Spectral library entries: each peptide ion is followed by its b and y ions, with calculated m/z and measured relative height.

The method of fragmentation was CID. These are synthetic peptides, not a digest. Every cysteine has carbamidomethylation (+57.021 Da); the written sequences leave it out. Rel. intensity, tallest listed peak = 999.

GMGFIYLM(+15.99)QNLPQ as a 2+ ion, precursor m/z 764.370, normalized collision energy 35
244.13 330 y_2
357.21 70 y_3
393.16 20 b_4
471.26 20 y_4
506.24 110 b_5
599.31 120 y_5
669.31 170 b_6
746.35 260 y_6
782.39 100 b_7
859.43 110 y_7
929.43 100 b_8
1022.50 240 y_8
1057.48 30 b_9
1135.58 70 y_9
1171.53 90 b_10
1284.61 999 b_11
1381.66 40 b_12

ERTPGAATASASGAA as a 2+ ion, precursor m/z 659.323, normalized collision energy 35
286.15 20 b_2
305.15 40 y_4
376.18 30 y_5
387.20 70 b_3
463.21 60 y_6
484.25 10 b_4
507.25 20 b_11^2
534.25 60 y_7
541.27 70 b_5
550.77 110 b_12^2
579.28 220 b_13^2
594.80 50 y_14^2
612.31 70 b_6
614.80 999 b_14^2
635.30 90 y_8
683.35 80 b_7
706.34 30 y_9
784.39 60 b_8
855.43 130 b_9
931.45 160 y_12
942.46 70 b_10
1013.50 120 b_11
1032.50 40 y_13
1100.53 60 b_12
1157.55 20 b_13

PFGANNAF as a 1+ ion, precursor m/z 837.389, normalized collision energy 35
302.15 108 b_3
373.19 162 b_4
465.21 81 y_4
487.23 459 b_5
536.25 54 y_5
593.27 216 y_6
601.27 338 b_6
672.31 999 b_7
740.34 135 y_7

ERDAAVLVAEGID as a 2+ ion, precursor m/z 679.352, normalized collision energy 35
247.13 40 y_2
286.15 70 b_2
304.15 60 y_3
378.21 30 b_7^2
401.18 20 b_3
427.74 30 b_8^2
433.19 140 y_4
463.26 50 b_9^2
472.22 30 b_4
504.23 569 y_5
527.78 140 b_10^2
543.25 90 b_5
556.29 839 b_11^2
603.30 270 y_6
612.83 939 b_12^2
614.83 120 y_12^2
642.32 509 b_6
716.38 370 y_7
755.40 270 b_7
815.45 90 y_8
854.47 999 b_8
886.49 30 y_9
925.51 280 b_9
1054.55 270 b_10
1072.55 30 y_11
1111.57 250 b_11

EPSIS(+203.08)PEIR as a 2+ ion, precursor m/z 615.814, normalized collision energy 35
288.20 110 y_2
417.25 10 y_3
427.22 30 b_4
459.25 10 y_6^2
502.77 60 y_7^2
514.30 999 y_4
551.29 30 y_8^2
717.33 30 b_5
804.41 360 y_5
917.49 20 y_6
943.43 70 b_7
1004.53 40 y_7

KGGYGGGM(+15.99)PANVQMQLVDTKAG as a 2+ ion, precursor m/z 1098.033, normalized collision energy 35
376.22 322 y_4
406.21 33 b_4
463.23 44 b_5
491.25 244 y_5
503.72 22 b_11^2
520.25 67 b_6
553.26 33 b_12^2
577.27 67 b_7
590.31 377 y_6
595.32 33 y_11^2
617.29 33 b_13^2
652.34 22 y_12^2
682.81 44 b_14^2
687.86 89 y_13^2
703.40 133 y_7
724.31 389 b_8
736.38 55 y_14^2
746.84 100 b_15^2
803.38 178 b_16^2
809.90 22 y_15^2
821.36 67 b_9
831.46 78 y_8
838.41 67 y_16^2
852.91 78 b_17^2
866.92 22 y_17^2
892.40 244 b_10
895.43 55 y_18^2
910.43 78 b_18^2
960.95 166 b_19^2
962.50 289 y_9
976.96 89 y_19^2
1005.47 278 y_20^2
1006.44 233 b_11
1025.00 211 b_20^2
1033.99 866 y_21^2
1060.52 999 b_21^2
1105.51 122 b_12
1189.62 144 y_11
1233.57 222 b_13
1303.67 166 y_12
1364.61 211 b_14
1374.70 33 y_13
1471.76 710 y_14
1492.67 222 b_15
1605.75 255 b_16
1618.79 22 y_15
1675.81 22 y_16
1704.82 488 b_17
1732.84 22 y_17
1789.86 55 y_18
1819.85 688 b_18
1920.89 67 b_19

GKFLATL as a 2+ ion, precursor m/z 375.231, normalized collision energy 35
132.10 160 y_1
186.12 160 b_2
233.15 270 y_2
304.19 689 y_3
309.68 40 b_6^2
333.19 30 b_3
346.72 10 y_6^2
417.27 40 y_4
446.28 999 b_4
517.31 310 b_5
564.34 280 y_5
618.36 440 b_6

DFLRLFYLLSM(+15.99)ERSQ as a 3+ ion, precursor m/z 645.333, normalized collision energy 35
234.11 40 y_2
260.13 10 y_4^2
263.10 10 b_2
333.65 70 y_5^2
376.19 10 b_3
377.16 160 y_6^2
390.21 90 y_3
396.72 20 b_6^2
433.71 260 y_7^2
478.26 180 b_7^2
490.25 80 y_8^2
519.25 190 y_4
532.29 60 b_4
534.80 440 b_8^2
571.78 110 y_9^2
591.34 649 b_9^2
634.86 420 b_10^2
666.29 639 y_5
701.86 20 y_11^2
708.37 120 b_11^2
753.32 999 y_6
772.89 50 b_12^2
779.91 30 y_12^2
792.44 120 b_6
836.45 100 y_13^2
850.95 400 b_13^2
866.40 190 y_7
894.46 340 b_14^2
955.50 170 b_7
979.49 50 y_8
1068.59 370 b_8
1142.55 40 y_9
1181.67 100 b_9
1268.70 30 b_10

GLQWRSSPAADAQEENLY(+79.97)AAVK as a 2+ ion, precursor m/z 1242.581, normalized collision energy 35
388.26 50 y_4
485.25 30 b_4
631.29 110 y_5
641.35 130 b_5
684.84 20 b_13^2
728.38 70 b_6
744.37 50 y_6
813.88 20 b_15^2
815.42 230 b_7
835.38 10 y_15^2
858.41 110 y_7
870.90 10 b_16^2
912.47 50 b_8
922.41 10 y_17^2
927.44 50 b_17^2
983.51 160 b_9
987.45 50 y_8
1000.46 90 y_18^2
1048.96 40 b_18^2
1054.54 230 b_10
1084.48 70 b_19^2
1093.50 160 y_19^2
1116.50 40 y_9
1119.99 70 b_20^2
1157.53 10 y_20^2
1169.57 999 b_11
1214.07 20 y_21^2
1315.59 470 y_11
1368.67 170 b_13
1430.62 80 y_12
1497.71 160 b_14
1501.66 60 y_13
1572.69 60 y_14
1626.75 160 b_15
1669.75 140 y_15
1740.79 60 b_16
1756.78 30 y_16
1843.81 40 y_17
1853.88 100 b_17
1999.91 20 y_18

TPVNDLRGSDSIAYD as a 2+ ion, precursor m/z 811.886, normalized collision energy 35
297.11 123 y_2
298.18 45 b_3
368.15 90 y_3
398.72 11 b_7^2
412.22 11 b_4
427.23 34 b_8^2
470.75 34 b_9^2
481.23 67 y_4
492.23 22 y_9^2
527.25 135 b_5
528.26 67 b_10^2
548.77 67 y_10^2
568.26 146 y_5
571.78 123 b_11^2
606.28 22 y_11^2
628.32 236 b_12^2
640.33 112 b_6
663.30 674 y_12^2
683.29 292 y_6
712.84 67 y_13^2
745.37 999 b_14^2
761.36 157 y_14^2
770.32 101 y_7
796.43 146 b_7
827.34 56 y_8
853.45 34 b_8
940.48 101 b_9
983.44 79 y_9
1055.51 157 b_10
1096.53 191 y_10
1142.54 123 b_11
1211.55 67 y_11
1255.63 539 b_12
1325.60 79 y_12
1326.66 483 b_13
1424.67 34 y_13